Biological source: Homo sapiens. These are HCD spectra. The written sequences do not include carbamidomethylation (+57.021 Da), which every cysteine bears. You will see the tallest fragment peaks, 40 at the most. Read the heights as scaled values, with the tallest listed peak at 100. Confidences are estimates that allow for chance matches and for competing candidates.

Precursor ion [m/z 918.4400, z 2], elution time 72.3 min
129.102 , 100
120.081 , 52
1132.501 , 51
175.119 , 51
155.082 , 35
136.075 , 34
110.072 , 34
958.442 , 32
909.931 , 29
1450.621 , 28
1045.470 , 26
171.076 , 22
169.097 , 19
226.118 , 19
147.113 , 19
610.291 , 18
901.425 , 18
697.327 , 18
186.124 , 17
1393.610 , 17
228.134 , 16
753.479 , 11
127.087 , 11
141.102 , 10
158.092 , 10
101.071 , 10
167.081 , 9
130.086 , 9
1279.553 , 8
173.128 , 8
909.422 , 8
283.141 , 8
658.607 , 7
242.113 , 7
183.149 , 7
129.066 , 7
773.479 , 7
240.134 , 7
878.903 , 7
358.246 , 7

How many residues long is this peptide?
20 residues long.

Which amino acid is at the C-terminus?
Arginine, symbol R.

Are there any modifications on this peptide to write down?
Modifications to report: none.

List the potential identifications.
KGSLGGGFSSGGFSGGSFSR (prob. 99%)

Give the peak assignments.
{"120.08": "F immonium", "158.09": "y1-NH3+", "169.10": "b2-NH3+", "175.12": "y1+", "186.12": "b2+", "228.13": "int. LGG", "610.29": "y6+", "697.33": "y7+", "901.43": "y9+", "909.42": "precursor-H2O++", "909.93": "precursor-NH3++", "958.44": "y10+", "1045.47": "y11+", "1132.50": "y12+", "1393.61": "y15+", "1450.62": "y16+"}

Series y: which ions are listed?
y1, y6, y7, y9, y10, y11, y12, y15 and y16.